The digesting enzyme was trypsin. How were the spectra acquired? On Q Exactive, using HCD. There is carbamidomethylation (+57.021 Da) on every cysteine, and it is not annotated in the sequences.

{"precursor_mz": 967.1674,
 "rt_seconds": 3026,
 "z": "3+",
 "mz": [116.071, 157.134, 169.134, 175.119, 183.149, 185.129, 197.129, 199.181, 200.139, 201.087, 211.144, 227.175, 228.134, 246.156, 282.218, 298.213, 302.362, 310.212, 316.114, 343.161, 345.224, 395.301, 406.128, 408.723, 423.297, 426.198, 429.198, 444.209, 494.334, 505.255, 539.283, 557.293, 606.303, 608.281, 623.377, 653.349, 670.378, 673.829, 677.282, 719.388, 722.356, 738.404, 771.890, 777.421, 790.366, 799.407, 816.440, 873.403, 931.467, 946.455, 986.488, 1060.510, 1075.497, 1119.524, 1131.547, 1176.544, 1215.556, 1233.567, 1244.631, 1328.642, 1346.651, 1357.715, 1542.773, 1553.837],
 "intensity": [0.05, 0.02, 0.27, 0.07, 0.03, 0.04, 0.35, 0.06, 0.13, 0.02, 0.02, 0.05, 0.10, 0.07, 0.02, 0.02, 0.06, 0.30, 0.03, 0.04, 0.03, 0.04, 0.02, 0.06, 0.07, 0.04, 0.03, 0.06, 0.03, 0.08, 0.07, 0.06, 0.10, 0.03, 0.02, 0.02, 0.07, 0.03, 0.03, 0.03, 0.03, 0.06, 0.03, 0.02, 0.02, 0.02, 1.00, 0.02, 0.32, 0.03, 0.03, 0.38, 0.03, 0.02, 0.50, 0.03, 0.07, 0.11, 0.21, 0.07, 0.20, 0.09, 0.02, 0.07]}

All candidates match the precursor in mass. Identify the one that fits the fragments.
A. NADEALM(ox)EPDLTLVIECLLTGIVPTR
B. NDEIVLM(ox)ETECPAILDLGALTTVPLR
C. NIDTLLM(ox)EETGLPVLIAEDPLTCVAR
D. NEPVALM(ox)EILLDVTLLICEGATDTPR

C, peptide NIDTLLM(ox)EETGLPVLIAEDPLTCVAR. b and y ions matched to peaks: 2 for A, 1 for B, 26 for C and 2 for D.

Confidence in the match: 99%
Identified fragments: 175.119 (y1); 246.156 (y2); 345.224 (y3); 505.255 (y4); 606.303 (y5); 719.388 (y6); 816.440 (y7); 408.723 (y7 2+); 931.467 (y8); 1060.510 (y9); 1131.547 (y10); 1244.631 (y11); 1357.715 (y12); 1553.837 (y14); 777.421 (y14 2+); 228.134 (b2); 343.161 (b3); 444.209 (b4); 557.293 (b5); 670.378 (b6); 946.455 (b8); 1075.497 (b9); 1176.544 (b10); 1233.567 (b11); 1346.651 (b12); 1542.773 (b14); 426.198 (b4-H2O); 539.283 (b5-H2O); 653.349 (b6-NH3); 799.407 (b7-H2O); 1215.556 (b11-H2O); 1328.642 (b12-H2O); 200.139 (a2); 157.134 (int(IA-CO)); 169.134 (int(PV-CO)); 183.149 (int(LP-CO)); 185.129 (int(IA)); 197.129 (int(PV)); 199.181 (int(LL-CO)); 201.087 (int(AE)); 211.144 (int(LP)); 227.175 (int(LL)); 298.213 (int(LIA)); 310.212 (int(LPV)); 316.114 (int(AED)); 406.128 (int(M(ox)EE)); 423.297 (int(LPVL)); 429.198 (int(IAED)); 494.334 (int(PVLIA)); 623.377 (int(PVLIAE))